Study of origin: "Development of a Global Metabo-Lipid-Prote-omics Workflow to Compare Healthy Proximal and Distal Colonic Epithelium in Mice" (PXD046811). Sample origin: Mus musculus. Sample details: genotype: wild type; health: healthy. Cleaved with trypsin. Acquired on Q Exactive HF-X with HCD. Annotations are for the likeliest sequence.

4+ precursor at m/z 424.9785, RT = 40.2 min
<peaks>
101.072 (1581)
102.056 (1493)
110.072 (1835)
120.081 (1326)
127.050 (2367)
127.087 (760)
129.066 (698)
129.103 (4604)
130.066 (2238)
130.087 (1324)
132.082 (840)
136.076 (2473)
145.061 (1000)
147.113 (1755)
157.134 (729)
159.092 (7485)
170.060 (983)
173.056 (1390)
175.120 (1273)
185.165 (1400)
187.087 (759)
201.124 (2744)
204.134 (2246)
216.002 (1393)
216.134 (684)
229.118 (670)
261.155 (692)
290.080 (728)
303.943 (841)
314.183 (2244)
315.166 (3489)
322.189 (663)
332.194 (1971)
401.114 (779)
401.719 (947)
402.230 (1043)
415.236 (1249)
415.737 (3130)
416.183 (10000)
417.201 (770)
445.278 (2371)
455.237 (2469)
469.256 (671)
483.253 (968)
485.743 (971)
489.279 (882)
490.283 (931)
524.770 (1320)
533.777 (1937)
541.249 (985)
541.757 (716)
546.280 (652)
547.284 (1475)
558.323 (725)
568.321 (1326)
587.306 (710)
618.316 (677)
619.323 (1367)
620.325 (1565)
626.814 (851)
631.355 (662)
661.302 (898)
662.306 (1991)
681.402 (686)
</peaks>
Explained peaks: immonium Q = 101.072 | immonium H = 110.072 | y1-H2O = 129.103 | y1-NH3 = 130.087 | immonium Y = 136.076 | y1 = 147.113 | immonium W = 159.092 | y2 = 204.134 | b2 = 216.134 | y3-H2O = 314.183 | y3-NH3 = 315.166 | HLA internal = 322.189 | y3 = 332.194 | b7++ = 401.719 | y4 = 445.278 | b8++ = 483.253 | b9-H2O++ = 524.770 | b9++ = 533.777 | b10++ = 626.814 | y5 = 631.355
What it could be:
- SKHLAHQYTWIQGK, probability 99%
Modified residues: none; Elemental formula: C78H117N23O20; Calculated monoisotopic mass: 1695.8845 Da; Error: +0.2 ppm; Share of listed intensity explained: 40%; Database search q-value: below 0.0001; Source protein: ADP-ribosyl cyclase/cyclic ADP-ribose hydrolase 1 (Cd38, P56528); Position in protein: 132-145; Observed mass: 1695.885 Da; Order not fixed by the main ion series: S1-K2, H3-Q7